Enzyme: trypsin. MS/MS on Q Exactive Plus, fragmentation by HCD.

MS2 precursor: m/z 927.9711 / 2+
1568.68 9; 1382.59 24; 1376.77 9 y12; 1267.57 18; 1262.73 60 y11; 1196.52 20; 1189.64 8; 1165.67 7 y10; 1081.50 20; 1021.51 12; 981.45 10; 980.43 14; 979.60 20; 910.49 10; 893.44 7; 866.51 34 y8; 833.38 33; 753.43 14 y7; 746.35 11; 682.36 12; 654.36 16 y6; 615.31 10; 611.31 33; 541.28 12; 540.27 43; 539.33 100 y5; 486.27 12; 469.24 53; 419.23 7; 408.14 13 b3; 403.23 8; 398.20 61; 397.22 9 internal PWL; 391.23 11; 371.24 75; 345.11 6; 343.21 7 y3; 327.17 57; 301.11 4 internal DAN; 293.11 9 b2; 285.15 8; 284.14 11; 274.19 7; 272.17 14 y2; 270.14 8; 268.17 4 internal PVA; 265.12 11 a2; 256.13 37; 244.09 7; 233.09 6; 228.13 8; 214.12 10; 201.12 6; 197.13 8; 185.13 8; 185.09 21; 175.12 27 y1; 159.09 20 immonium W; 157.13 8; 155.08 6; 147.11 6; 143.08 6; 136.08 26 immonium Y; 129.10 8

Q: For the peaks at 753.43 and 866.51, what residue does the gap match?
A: It works out to 113.08, which fits leucine or isoleucine (L/I) (residue mass 113.08).

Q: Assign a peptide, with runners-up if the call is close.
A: YEDANPWLLVDPVAPR (very strong, 99%)

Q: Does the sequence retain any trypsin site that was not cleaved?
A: Zero.

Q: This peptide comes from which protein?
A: Multiple inositol polyphosphate phosphatase 1 (Minpp1, Q9Z2L6), residues 53 to 68.

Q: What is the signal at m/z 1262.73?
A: The ion y11 accounts for m/z 1262.73: the last 11 residues (PWLLVDPVAPR), charge 1+.

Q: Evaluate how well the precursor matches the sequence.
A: Theoretical m/z 927.9729; mass error -1.9 ppm.